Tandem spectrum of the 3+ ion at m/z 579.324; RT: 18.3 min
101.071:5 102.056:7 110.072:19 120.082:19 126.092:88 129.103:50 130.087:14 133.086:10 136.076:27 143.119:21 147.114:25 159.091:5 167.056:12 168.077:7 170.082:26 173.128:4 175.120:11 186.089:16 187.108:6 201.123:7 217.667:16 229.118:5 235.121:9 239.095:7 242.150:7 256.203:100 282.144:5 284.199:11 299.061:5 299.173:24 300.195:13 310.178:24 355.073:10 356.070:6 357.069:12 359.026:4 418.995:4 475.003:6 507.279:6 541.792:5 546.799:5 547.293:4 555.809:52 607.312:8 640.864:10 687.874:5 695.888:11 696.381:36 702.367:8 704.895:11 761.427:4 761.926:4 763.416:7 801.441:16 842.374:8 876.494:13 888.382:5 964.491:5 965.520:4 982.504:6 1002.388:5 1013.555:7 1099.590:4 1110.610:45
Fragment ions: {"Q immonium": 101.07, "E immonium": 102.06, "H immonium": 110.07, "y(1)-H2O+": 129.10, "y(1)-NH3+": 130.09, "Y immonium": 136.08, "y(1)+": 147.11, "a(1)+": 187.11, "int(IQG)": 299.17, "a(2)+": 300.20, "y(2)+": 310.18, "y(8)++": 507.28, "y(9)-H2O++": 546.80, "y(9)-NH3++": 547.29, "y(9)++": 555.81, "y(5)+": 607.31, "y(11)++": 640.86, "y(12)-H2O++": 695.89, "y(12)-NH3++": 696.38, "y(12)++": 704.90, "y(13)++": 761.43, "y(13)++ isotope": 761.93, "y(6)+": 763.42, "y(7)+": 876.49, "y(8)+": 1013.56, "y(9)+": 1110.61}
Best hit: K(mal)IQGIPHLRPAEYK
Certainty: 0.99
PTMs: malonylation on K1
Molecular formula: C79H126N22O22
Monoisotopic mass: 1734.9417 Da
Matched intensity: 47%
Observed mass: 1734.950 Da

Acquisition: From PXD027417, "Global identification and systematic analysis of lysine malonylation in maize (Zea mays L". Species: Zea mays. Experimental condition: strain: Qingnong-11; material: young leaves; time: four-leaf stage; setting: greenhouse, 25 °C; extract: anti-malonyllysine antibody enrichment of tryptic peptides. The protein sample was treated with trypsin for digestion. The fragmentation method was HCD, and the measurements were made on Q Exactive Plus.